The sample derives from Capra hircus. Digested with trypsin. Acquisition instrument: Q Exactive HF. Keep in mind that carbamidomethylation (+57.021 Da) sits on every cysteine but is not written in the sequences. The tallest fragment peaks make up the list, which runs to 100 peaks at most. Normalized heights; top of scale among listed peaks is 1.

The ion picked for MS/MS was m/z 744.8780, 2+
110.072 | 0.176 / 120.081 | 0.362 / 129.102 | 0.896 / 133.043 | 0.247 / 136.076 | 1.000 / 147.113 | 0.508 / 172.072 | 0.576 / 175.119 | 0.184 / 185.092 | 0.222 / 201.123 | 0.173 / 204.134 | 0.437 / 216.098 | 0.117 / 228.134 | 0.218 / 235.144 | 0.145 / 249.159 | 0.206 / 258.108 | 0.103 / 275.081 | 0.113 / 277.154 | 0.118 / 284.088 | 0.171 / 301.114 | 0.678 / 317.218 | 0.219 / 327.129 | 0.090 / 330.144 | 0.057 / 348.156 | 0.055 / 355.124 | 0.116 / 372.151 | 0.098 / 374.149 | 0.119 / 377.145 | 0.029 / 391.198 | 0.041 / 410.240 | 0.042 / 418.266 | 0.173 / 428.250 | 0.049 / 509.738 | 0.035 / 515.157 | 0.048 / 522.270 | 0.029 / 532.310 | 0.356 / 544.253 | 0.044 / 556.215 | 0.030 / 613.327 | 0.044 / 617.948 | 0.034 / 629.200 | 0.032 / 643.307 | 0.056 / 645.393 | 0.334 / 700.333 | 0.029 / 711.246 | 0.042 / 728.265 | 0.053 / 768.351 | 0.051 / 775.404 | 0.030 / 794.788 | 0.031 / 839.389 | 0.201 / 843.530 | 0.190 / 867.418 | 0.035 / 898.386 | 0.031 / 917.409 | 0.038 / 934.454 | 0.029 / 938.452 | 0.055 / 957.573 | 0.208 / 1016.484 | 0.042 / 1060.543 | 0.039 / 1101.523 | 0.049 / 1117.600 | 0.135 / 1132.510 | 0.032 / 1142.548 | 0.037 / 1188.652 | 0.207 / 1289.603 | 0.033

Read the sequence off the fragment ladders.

The precursor m/z of 744.8780 at charge 2+ translates to a neutral mass of 1487.741 Da.

Reading from the C-terminal end, the y series starts at water plus a proton (19.018):
y1 147.113: +128.095 = K
y2 204.134: +57.021 = G
y3 317.218: +113.084 = L/I
y4 418.266: +101.048 = T
y5 532.310: +114.044 = N
y6 645.393: +113.083 = L/I
y8 843.530: +198.137 = a mass that would fit V + V
y9 957.573: +114.043 = N
y10 1117.600: +160.027 = C(+57.02)
The last y ion falls 371.15 short of MH+, which corresponds to residues not identified by this step

Here is the b series, read from the N-terminus and starting from a proton (1.007):
b2 172.072: +171.065 = a gap that fits G + N (order open)
b3 301.114: +129.042 = E
b4 372.151: +71.037 = A

That gives (171.065 Da)EACN(198.137 Da)LNTLGK; these steps do not settle the rest. Leu and Ile weigh the same, so both are written L.

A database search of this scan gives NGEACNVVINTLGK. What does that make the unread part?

171.065 = NG (calculated 171.064)
198.137 = VV (calculated 198.137)
Peptide mass: 1487.740 Da (calculated).

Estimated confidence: very strong
Ion assignments: 147.113 (y1); 204.134 (y2); 317.218 (y3); 418.266 (y4); 532.310 (y5); 645.393 (y6); 843.530 (y8); 957.573 (y9); 1117.600 (y10); 172.072 (b2); 301.114 (b3); 372.151 (b4); 129.102 (y1-18); 284.088 (b3-17); 355.124 (b4-17); 515.157 (b5-17); 629.200 (b6-17); 728.265 (b7-17); 216.098 (internal NT); 228.134 (internal IN); 258.108 (internal GEA); 275.081 (internal CN); 374.149 (internal CNV); 428.250 (internal VINT); 133.043 (immonium C(cam))